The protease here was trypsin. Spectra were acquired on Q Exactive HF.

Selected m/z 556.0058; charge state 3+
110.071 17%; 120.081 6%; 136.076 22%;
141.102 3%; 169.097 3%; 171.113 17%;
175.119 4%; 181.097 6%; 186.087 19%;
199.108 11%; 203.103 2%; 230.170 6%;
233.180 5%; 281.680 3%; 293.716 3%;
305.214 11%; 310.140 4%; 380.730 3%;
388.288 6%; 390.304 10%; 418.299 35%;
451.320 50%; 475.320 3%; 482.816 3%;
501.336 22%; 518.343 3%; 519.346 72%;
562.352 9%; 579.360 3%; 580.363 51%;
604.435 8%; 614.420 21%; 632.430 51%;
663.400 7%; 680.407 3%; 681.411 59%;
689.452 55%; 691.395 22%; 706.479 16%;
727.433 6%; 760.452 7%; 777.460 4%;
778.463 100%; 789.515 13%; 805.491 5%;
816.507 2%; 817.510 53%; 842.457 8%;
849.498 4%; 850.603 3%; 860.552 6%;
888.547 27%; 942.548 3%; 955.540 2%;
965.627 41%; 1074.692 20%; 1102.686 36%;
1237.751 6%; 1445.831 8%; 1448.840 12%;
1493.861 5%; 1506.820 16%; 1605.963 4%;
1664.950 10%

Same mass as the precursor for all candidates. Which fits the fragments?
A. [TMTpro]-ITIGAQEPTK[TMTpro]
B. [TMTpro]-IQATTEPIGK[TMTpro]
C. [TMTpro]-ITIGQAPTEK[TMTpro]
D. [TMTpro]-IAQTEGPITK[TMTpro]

Best fit: C
b and y ions that find a matching peak: 7 for A, 2 for B, 11 for C and 2 for D.

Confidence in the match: 99%
Matched peaks:
mz,ion
141.102,AP-CO internal
169.097,AP internal
171.113,IG internal
181.097,PT-H2O internal
186.087,GQ internal
199.108,PT internal
281.680,y2-H2O²⁺
305.214,whole tag
380.730,y4-H2O²⁺
390.304,a1
418.299,b1
451.320,y1
501.336,b2-H2O
519.346,b2
562.352,y2-H2O
580.363,y2
604.435,a3
614.420,b3-H2O
632.430,b3
663.400,y3-H2O
681.411,y3
689.452,b4
760.452,y4-H2O
778.463,y4
789.515,a5
817.510,b5
849.498,y5
860.552,a6
888.547,b6